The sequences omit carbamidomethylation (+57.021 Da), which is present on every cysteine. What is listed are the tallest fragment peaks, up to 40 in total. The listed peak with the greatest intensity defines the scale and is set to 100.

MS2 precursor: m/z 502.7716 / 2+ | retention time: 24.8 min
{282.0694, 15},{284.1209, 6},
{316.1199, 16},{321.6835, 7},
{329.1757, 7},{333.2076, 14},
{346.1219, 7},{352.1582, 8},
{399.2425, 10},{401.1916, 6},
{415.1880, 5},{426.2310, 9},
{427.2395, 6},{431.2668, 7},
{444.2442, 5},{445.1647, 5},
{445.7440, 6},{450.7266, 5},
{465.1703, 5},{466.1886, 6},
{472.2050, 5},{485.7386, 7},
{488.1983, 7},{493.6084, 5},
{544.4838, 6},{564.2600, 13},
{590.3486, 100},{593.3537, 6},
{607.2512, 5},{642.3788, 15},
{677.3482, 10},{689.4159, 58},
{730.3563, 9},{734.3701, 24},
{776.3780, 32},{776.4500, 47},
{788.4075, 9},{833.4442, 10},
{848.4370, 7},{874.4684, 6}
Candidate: NNSVSGLSVK
Estimated confidence: 0.99
Modifications: none
Elemental formula: C41H73N13O16
Calculated monoisotopic mass: 1003.5298 Da
Matched intensity: 46%
Backbone bonds with an ion: 5 of 9
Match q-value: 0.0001
Source protein: Probable ATP-dependent RNA helicase DDX20 (DDX20, Q9UHI6)
Position in protein: 498-507
Organism: Homo sapiens
Observed mass: 1003.529 Da
Peak identities: b3 = 316.1199 | y3 = 333.2076 | b4 = 415.1880 | y9++ = 445.7440 | y6 = 590.3486 | y7 = 689.4159 | y8 = 776.4500

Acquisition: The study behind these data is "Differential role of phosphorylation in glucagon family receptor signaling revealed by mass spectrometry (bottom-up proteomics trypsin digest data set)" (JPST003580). The biological source of the sample is Homo sapiens. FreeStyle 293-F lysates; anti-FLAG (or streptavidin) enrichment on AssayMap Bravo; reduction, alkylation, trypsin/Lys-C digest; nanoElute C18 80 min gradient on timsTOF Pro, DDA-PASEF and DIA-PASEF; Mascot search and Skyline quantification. Experimental condition: strain: FreeStyle 293-F; material: cells; treatment: GIP (1-42); dose: 1 µM; time: 10 min. Digestion of the proteins employed trypsin.